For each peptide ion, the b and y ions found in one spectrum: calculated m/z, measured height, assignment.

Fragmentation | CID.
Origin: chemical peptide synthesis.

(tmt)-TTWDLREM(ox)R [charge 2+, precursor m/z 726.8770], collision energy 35
<peaks>
[322.154] 0.182 "y(2)"
[607.298] 0.045 "y(4)"
[618.345] 0.091 "b(3)"
[639.821] 0.136 "b(8)++"
[720.382] 0.364 "y(5)"
[733.372] 1.000 "b(4)"
[835.409] 0.045 "y(6)"
[1002.557] 0.045 "b(6)"
[1131.600] 0.591 "b(7)"
[1278.635] 0.091 "b(8)"
</peaks>

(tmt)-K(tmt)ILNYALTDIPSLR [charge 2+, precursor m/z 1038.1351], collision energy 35
<peaks>
[472.288] 0.100 "y(4)"
[585.372] 0.970 "y(5)"
[587.428] 0.200 "b(1)"
[637.915] 0.050 "b(7)++"
[688.439] 0.020 "b(8)++"
[700.512] 0.120 "b(2)"
[745.953] 0.250 "b(9)++"
[801.446] 0.050 "y(7)"
[802.495] 0.040 "b(10)++"
[813.596] 0.080 "b(3)"
[851.021] 0.010 "b(11)++"
[894.537] 0.010 "b(12)++"
[914.531] 0.040 "y(8)"
[927.639] 0.110 "b(4)"
[951.079] 0.030 "b(13)++"
[985.568] 0.070 "y(9)"
[1090.703] 0.080 "b(5)"
[1148.631] 0.060 "y(10)"
[1161.740] 0.090 "b(6)"
[1262.674] 0.090 "y(11)"
[1274.824] 0.100 "b(7)"
[1375.871] 0.160 "b(8)"
[1488.842] 0.120 "y(13)"
[1490.898] 1.000 "b(9)"
[1603.982] 0.120 "b(10)"
[1901.151] 0.030 "b(13)"
</peaks>

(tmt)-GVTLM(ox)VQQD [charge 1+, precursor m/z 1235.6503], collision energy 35
<peaks>
[386.260] 0.165 "b(2)"
[487.308] 0.318 "b(3)"
[489.230] 0.012 "y(4)"
[600.392] 0.859 "b(4)"
[747.427] 0.670 "b(5)"
[749.350] 0.024 "y(6)"
[846.496] 0.741 "b(6)"
[850.398] 0.024 "y(7)"
[949.466] 0.082 "y(8)"
[974.554] 0.847 "b(7)"
[1102.613] 1.000 "b(8)"
</peaks>

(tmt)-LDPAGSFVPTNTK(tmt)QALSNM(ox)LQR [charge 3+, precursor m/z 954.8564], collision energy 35
<peaks>
[343.254] 0.040 "b(1)"
[458.281] 0.560 "b(2)"
[894.009] 0.080 "b(13)++"
[917.493] 0.080 "b(7)"
[924.004] 0.120 "y(14)++"
[1016.561] 0.120 "b(8)"
[1050.099] 0.040 "b(16)++"
[1093.615] 0.040 "b(17)++"
[1119.099] 0.040 "y(18)++"
[1203.144] 1.000 "y(20)++"
[1260.658] 0.080 "y(21)++"
[1344.725] 0.080 "b(21)++"
</peaks>

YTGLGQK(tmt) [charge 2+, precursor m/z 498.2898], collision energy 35
<peaks>
[265.118] 0.130 "b(2)"
[322.140] 0.110 "b(3)"
[337.724] 0.020 "y(4)++"
[366.234] 0.340 "y(5)++"
[376.276] 0.550 "y(1)"
[416.758] 0.210 "y(6)++"
[435.224] 0.280 "b(4)"
[492.245] 0.030 "b(5)"
[504.334] 0.180 "y(2)"
[561.356] 1.000 "y(3)"
[620.304] 0.110 "b(6)"
[674.440] 0.090 "y(4)"
[731.461] 0.380 "y(5)"
</peaks>

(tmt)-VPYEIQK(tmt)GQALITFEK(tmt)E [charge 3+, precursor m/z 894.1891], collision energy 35
<peaks>
[329.239] 0.100 "b(1)"
[505.318] 0.050 "y(2)"
[634.361] 0.040 "y(3)"
[658.903] 0.040 "b(7)++"
[687.413] 0.010 "b(8)++"
[718.397] 0.040 "b(4)"
[751.443] 0.060 "b(9)++"
[781.429] 0.060 "y(4)"
[786.961] 0.130 "b(10)++"
[831.481] 0.030 "b(5)"
[843.503] 0.150 "b(11)++"
[861.514] 0.100 "y(11)++"
[882.477] 0.080 "y(5)"
[900.045] 0.020 "b(12)++"
[925.543] 0.040 "y(12)++"
[950.569] 0.040 "b(13)++"
[959.540] 0.020 "b(6)"
[982.085] 0.080 "y(13)++"
[995.561] 0.080 "y(6)"
[1024.103] 0.020 "b(14)++"
[1046.606] 0.040 "y(14)++"
[1088.625] 0.060 "b(15)++"
[1108.645] 0.050 "y(7)"
[1128.138] 0.020 "y(15)++"
[1176.664] 1.000 "y(16)++"
[1179.682] 0.050 "y(8)"
[1364.762] 0.040 "y(10)"
</peaks>

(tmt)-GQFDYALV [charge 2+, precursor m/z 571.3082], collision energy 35
<peaks>
[911.446] 1.000 "b(6)"
</peaks>

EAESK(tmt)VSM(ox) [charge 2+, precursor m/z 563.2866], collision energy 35
<peaks>
[166.053] 0.157 "y(1)"
[201.087] 0.012 "b(2)"
[253.085] 1.000 "y(2)"
[330.130] 0.036 "b(3)"
[352.154] 0.325 "y(3)"
[387.713] 0.024 "b(5)++"
[398.725] 0.145 "y(5)++"
[417.162] 0.024 "b(4)"
[437.248] 0.108 "b(6)++"
[463.247] 0.349 "y(6)++"
[480.764] 0.241 "b(7)++"
[498.765] 0.060 "y(7)++"
[709.412] 0.120 "y(4)"
[774.419] 0.434 "b(5)"
[796.444] 0.229 "y(5)"
[873.488] 0.964 "b(6)"
[925.486] 0.048 "y(6)"
[960.520] 0.349 "b(7)"
</peaks>

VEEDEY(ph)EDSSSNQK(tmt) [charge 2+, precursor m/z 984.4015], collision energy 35
<peaks>
[358.161] 0.040 "b(3)"
[376.276] 0.730 "y(1)"
[473.188] 0.190 "b(4)"
[497.754] 0.010 "y(7)++"
[504.334] 0.330 "y(2)"
[602.230] 0.250 "b(5)"
[618.377] 0.600 "y(3)"
[683.790] 0.080 "y(9)++"
[705.409] 0.800 "y(4)"
[748.311] 0.140 "y(10)++"
[792.441] 0.980 "y(5)"
[805.825] 0.240 "y(11)++"
[845.260] 0.500 "b(6)"
[870.346] 0.630 "y(12)++"
[879.473] 1.000 "y(6)"
[934.867] 0.210 "y(13)++"
[974.303] 0.190 "b(7)"
[994.500] 0.790 "y(7)"
[1089.330] 0.550 "b(8)"
[1123.543] 0.740 "y(8)"
[1176.362] 0.220 "b(9)"
[1263.394] 0.100 "b(10)"
[1350.426] 0.130 "b(11)"
[1366.573] 0.560 "y(9)"
[1464.469] 0.090 "b(12)"
[1495.615] 0.040 "y(10)"
[1592.527] 0.280 "b(13)"
[1610.642] 0.130 "y(11)"
[1739.685] 0.010 "y(12)"
</peaks>

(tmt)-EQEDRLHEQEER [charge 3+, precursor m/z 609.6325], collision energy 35
<peaks>
[175.119] 0.040 "y(1)"
[281.135] 0.030 "y(4)++"
[304.162] 0.460 "y(2)"
[345.656] 0.020 "y(5)++"
[359.213] 0.100 "b(1)"
[414.186] 0.080 "y(6)++"
[433.204] 0.090 "y(3)"
[444.225] 0.190 "b(5)++"
[470.728] 0.070 "y(7)++"
[487.271] 0.080 "b(2)"
[500.767] 0.070 "b(6)++"
[548.778] 0.650 "y(8)++"
[561.263] 0.240 "y(4)"
[569.296] 0.270 "b(7)++"
[616.314] 0.160 "b(3)"
[633.817] 0.290 "b(8)++"
[670.813] 0.030 "y(10)++"
[690.305] 0.070 "y(5)"
[697.847] 0.200 "b(9)++"
[731.341] 0.340 "b(4)"
[734.842] 0.080 "y(11)++"
[762.368] 1.000 "b(10)++"
[827.364] 0.680 "y(6)"
[940.448] 0.110 "y(7)"
[1096.549] 0.010 "y(8)"
</peaks>